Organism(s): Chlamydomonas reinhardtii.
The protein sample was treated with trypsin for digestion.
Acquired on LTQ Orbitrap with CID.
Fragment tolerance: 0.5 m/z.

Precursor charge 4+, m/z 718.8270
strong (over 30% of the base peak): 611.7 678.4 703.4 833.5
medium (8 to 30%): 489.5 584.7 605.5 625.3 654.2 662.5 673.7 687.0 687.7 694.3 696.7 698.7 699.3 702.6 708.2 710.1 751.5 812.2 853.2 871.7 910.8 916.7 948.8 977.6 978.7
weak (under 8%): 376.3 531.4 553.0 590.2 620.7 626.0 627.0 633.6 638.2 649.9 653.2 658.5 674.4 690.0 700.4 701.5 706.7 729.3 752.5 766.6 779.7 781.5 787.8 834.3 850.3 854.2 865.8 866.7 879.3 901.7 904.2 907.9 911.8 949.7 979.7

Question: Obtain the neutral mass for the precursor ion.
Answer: The m/z less the proton mass (1.00728), all multiplied by 4, is 2871.279 Da.

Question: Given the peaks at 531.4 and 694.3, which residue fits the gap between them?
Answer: The peaks are 162.9 apart, matching tyrosine (Y) with residue mass 163.1.

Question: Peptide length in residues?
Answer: It has 23 residues.

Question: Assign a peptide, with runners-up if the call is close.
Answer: YPDHM[Oxidation]KQHDFFKSAM[Oxidation]PEGYVQER 0.95

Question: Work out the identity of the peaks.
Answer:
  531.4 y_4+
  694.3 y_5+
  751.5 y_6+
  977.6 y_8+
  489.5 y_8++
  779.7 y_13++
  853.2 y_14++
  910.8 y_15++
  833.5 y_20+++
  871.7 y_21+++
  376.3 b_3+
  948.8 b_15++
  708.2 b_17+++
  752.5 y_6+ 13C
  978.7 y_8+ 13C